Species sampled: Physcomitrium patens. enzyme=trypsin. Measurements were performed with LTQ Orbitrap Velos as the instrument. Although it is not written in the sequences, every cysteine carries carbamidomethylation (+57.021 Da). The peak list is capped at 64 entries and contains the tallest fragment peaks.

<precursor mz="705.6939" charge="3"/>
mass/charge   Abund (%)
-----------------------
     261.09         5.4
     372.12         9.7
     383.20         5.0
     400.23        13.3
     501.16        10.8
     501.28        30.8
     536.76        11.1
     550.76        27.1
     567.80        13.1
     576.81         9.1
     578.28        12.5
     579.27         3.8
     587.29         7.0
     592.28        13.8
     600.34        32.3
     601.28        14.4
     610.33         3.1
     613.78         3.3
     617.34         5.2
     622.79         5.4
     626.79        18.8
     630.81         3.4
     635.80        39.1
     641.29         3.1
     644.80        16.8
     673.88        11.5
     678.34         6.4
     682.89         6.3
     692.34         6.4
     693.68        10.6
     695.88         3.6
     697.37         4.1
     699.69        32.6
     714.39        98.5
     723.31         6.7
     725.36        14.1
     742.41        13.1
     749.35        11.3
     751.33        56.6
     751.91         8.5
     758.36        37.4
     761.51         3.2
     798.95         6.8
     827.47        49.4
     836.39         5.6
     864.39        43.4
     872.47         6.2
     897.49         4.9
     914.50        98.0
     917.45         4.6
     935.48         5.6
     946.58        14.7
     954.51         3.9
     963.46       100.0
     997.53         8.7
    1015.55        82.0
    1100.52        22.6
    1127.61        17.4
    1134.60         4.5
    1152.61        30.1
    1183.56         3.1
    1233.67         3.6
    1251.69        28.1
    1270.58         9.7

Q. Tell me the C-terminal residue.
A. R, that is, arginine.

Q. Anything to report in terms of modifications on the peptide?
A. Yes. Modification(s): cyclisation to pyroglutamate on the N-terminus.

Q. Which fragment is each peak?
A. 400.23 y3, 501.28 y4, 600.34 y5, 714.39 y6, 827.47 y7, 914.50 y8, 1015.55 y9, 1152.61 y10, 576.81 y10²⁺, 1251.69 y11, 682.89 y12²⁺, 872.47 y15²⁺, 372.12 b3, 501.16 b4, 864.39 b7, 963.46 b8, 1100.52 b9, 550.76 b9²⁺, 601.28 b10²⁺, 644.80 b11²⁺, 758.36 b13²⁺, 383.20 y3-NH3, 897.49 y8-NH3, 997.53 y9-H2O, 1134.60 y10-H2O, 567.80 y10-H2O²⁺, 1233.67 y11-H2O, 617.34 y11-H2O²⁺, 673.88 y12-H2O²⁺, 742.41 y13-H2O²⁺, 798.95 y14-H2O²⁺, 1183.56 b10-H2O, 592.28 b10-H2O²⁺, 1270.58 b11-H2O, 635.80 b11-H2O²⁺, 692.34 b12-H2O²⁺, 749.35 b13-H2O²⁺, 836.39 a7, 699.69 parent-H2O³⁺, 261.09 int(EM)

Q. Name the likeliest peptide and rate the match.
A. [Gln->pyro-Glu]-QEMELHLVHTSINVTPQR
Estimated probability: 0.99